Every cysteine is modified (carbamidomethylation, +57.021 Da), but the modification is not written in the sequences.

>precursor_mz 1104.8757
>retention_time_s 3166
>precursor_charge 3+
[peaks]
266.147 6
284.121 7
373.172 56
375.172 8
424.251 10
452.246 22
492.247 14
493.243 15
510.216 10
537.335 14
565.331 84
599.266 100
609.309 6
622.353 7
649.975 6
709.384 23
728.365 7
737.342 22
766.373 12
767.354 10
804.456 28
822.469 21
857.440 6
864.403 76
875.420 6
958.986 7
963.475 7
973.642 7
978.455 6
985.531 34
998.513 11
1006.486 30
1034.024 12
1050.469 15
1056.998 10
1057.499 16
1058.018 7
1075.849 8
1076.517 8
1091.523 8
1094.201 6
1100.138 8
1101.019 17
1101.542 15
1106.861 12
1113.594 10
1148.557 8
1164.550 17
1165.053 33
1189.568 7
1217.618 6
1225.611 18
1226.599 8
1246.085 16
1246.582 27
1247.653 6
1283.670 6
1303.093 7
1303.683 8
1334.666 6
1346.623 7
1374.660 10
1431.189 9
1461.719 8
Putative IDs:
1. (-17.03)-QGLGLIGSLYGASTPEGKPGEAPVGEPPAPEPDAA, 0.90
Mass error: -4.4 ppm
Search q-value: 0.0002
Protein: Portal protein (11, Q9B0B0)
Protein positions: 454-488
Observed mass: 3311.605 Da
Matched peaks: 266.15 -> internal PPA; 284.12 -> internal PEG; 373.17 -> y4+; 424.25 -> a5+; 452.25 -> b5+; 492.25 -> internal PPAPE; 510.22 -> internal PEPDA; 537.34 -> a6+; 565.33 -> b6+; 599.27 -> y6+; 622.35 -> b7+; 709.38 -> b8+; 767.35 -> y8+; 804.46 -> b9-H2O+; 822.47 -> b9+; 864.40 -> y9+; 985.53 -> b10+; 998.51 -> b21++; 1006.49 -> y21++; 1034.02 -> b22++; 1050.47 -> y11+; 1057.00 -> y22++; 1057.50 -> y22++ iso1; 1091.52 -> y23-H2O++; 1113.59 -> b12+; 1164.55 -> y25++; 1165.05 -> y25++ iso1; 1246.09 -> y26++; 1246.58 -> y13+; 1283.67 -> b14-H2O+; 1374.66 -> y29++; 1431.19 -> y30++; 1461.72 -> b31-H2O++

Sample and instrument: The sample is from Mycobacterium phage Bxb1. Experimental condition: material: purified phage particles; extract: SDS lysate, S-trap tryptic digest. Digest: trypsin. The peptides were measured on timsTOF Pro 2.